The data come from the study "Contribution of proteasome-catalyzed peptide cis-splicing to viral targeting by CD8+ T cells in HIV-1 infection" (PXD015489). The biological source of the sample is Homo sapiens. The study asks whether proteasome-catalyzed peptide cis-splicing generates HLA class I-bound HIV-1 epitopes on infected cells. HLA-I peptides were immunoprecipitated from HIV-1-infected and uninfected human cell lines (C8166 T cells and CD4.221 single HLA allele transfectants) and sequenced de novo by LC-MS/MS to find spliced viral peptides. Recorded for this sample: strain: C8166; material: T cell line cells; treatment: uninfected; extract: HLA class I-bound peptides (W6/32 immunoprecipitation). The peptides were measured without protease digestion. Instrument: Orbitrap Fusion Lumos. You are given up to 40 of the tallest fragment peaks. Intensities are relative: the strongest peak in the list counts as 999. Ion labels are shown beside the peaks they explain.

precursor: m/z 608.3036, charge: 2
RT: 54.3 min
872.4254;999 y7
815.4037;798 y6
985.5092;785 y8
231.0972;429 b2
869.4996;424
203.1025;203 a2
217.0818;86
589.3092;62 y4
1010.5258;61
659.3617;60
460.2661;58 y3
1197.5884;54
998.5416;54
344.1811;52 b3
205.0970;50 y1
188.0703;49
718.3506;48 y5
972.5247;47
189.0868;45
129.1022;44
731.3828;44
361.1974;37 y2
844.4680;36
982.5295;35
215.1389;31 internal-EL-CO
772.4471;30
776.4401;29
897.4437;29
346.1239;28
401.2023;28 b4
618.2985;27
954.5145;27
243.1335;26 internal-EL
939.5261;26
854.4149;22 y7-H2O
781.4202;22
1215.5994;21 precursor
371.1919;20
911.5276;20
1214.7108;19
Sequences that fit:
* TELGPEEVRW	very strong
PTMs: none
Theoretical neutral mass: 1214.5932 Da
Explained intensity: 74%
Bonds covered: 8 of 9
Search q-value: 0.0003
Protein match: Phospholipase DDHD1 (DDHD1, Q8NEL9)
Protein's organism: Homo sapiens
Neutral mass: 1214.593 Da
Probable co-eluting peptide: SEEPLGRQLW (2+), giving b2 217.0818, b3 346.1239, y5 659.3617, y6 772.4471, y7 869.4996, b8 897.4437, y8 998.5416, b9 1010.5258